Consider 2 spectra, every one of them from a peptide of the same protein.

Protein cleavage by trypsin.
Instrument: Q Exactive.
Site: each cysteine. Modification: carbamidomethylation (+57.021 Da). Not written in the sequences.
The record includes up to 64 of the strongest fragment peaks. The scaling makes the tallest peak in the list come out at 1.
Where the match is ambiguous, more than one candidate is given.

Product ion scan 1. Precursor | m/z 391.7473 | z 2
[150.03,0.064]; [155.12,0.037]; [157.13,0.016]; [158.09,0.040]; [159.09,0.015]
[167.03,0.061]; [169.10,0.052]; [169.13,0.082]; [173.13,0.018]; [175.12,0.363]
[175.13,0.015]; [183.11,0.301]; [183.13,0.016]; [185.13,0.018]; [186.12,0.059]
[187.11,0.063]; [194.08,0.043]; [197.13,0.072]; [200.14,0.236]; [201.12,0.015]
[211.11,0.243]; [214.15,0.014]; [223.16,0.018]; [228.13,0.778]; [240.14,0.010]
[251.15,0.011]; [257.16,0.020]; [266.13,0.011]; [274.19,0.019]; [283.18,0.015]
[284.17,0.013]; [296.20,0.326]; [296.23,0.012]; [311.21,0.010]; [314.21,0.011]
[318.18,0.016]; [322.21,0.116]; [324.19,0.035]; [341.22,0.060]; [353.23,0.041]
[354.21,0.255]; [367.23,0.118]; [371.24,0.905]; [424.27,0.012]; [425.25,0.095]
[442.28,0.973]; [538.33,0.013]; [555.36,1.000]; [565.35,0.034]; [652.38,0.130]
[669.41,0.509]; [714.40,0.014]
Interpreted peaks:
175.12 y1 +R
274.19 y2 +V
371.24 y3 +P
442.28 y4 +A
555.36 y5 +I
669.41 y6 +N
228.13 b2 +LN
341.22 b3 +I
158.09 y1-NH3
257.16 y2-NH3
353.23 y3-H2O
354.21 y3-NH3
424.27 y4-H2O
425.25 y4-NH3
652.38 y6-NH3
211.11 b2-NH3
324.19 b3-NH3
200.14 a2
157.13 int. IA-CO
169.10 int. AP
169.13 int. PV-CO
185.13 int. IA
197.13 int. PV
Putative IDs: {"LNIAPVR": "99%"}

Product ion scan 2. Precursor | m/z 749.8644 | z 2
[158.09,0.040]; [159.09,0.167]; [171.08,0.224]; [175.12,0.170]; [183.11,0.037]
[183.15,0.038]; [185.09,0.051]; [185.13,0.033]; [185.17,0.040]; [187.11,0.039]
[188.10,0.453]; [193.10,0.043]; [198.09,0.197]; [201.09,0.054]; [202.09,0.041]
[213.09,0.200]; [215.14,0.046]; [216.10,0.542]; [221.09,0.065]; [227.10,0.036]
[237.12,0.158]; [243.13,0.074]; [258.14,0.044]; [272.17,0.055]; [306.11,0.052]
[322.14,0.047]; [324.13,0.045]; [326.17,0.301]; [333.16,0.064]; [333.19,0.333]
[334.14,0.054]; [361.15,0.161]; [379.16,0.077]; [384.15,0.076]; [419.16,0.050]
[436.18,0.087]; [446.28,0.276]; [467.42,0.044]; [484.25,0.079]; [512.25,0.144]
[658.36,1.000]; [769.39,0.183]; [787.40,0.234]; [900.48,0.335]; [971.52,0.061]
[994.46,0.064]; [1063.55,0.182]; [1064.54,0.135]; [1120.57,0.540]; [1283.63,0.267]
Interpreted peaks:
333.19 y2 +WK
446.28 y3 +L
658.36 y5 +PD
787.40 y6 +E
900.48 y7 +L
1063.55 y8 +Y
1120.57 y9 +G
1283.63 y10 +Y
216.10 b2 +NT
379.16 b3 +Y
436.18 b4 +G
769.39 y6-H2O
198.09 b2-H2O
361.15 b3-H2O
419.16 b4-NH3
188.10 a2
185.09 int. PD-CO
193.10 int. YG-CO
213.09 int. PD
215.14 int. LE-CO
221.09 int. YG
227.10 int. EP
243.13 int. LE
326.17 int. PDL
384.15 int. YGY
512.25 int. PDLW
159.09 immonium W
Putative IDs: {"NTYGYLEPDLWK": "99%"}

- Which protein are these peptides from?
  Small ribosomal subunit protein uS5 (RS2, B8C8V8, Thalassiosira pseudonana).

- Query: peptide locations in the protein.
  LNIAPVR (143-149), NTYGYLEPDLWK (229-240).

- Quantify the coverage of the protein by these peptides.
  Residue count: 19 covered of 262 total (7%).